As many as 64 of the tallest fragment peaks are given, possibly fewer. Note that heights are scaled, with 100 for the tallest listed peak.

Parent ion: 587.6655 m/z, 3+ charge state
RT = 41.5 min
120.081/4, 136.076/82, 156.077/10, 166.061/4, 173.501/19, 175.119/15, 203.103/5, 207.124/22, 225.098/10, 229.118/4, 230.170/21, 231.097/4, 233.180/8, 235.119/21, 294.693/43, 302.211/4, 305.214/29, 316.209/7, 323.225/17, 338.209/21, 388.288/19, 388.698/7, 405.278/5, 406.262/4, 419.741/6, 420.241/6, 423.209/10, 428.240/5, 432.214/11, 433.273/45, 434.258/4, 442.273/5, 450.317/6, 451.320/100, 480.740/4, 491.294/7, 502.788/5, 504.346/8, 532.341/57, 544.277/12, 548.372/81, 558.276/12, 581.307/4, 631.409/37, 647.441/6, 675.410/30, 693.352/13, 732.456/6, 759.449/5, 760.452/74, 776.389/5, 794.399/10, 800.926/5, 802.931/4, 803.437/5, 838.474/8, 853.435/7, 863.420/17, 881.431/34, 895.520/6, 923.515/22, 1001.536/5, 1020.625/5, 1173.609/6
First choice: (+304.21)-QVVEYYSHK(+304.21)
P(correct): 0.99
Mods: a TMTpro tag on the N-terminus and a TMTpro tag on K9; Bonds covered: 8 of 8; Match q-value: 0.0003; Protein match: Copine-7 (Cpne7, H1UBN0); Precursor neutral mass: 1759.975 Da
Fragment annotation:
451.320	y1+
294.693	y2++
675.410	y3+
338.209	y3++
838.474	y4+
419.741	y4++
1001.536	y5+
433.273	b1+
532.341	b2+
631.409	b3+
760.452	b4+
923.515	b5+
1173.609	b7+
405.278	a1+
504.346	a2+
732.456	a4+
895.520	a5+
225.098	int. SH
229.118	int. VE
136.076	imm(Y)
305.214	tag ion
420.241	y4++ iso1

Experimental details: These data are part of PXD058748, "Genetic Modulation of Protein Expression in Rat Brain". The sample was sourced from Rattus norvegicus. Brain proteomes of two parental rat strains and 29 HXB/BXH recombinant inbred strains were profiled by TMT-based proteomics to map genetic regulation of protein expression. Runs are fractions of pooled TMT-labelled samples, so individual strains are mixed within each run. Conditions of this sample: material: whole brain. Enzyme: trypsin. Recorded with HCD fragmentation (instrument: Orbitrap Fusion).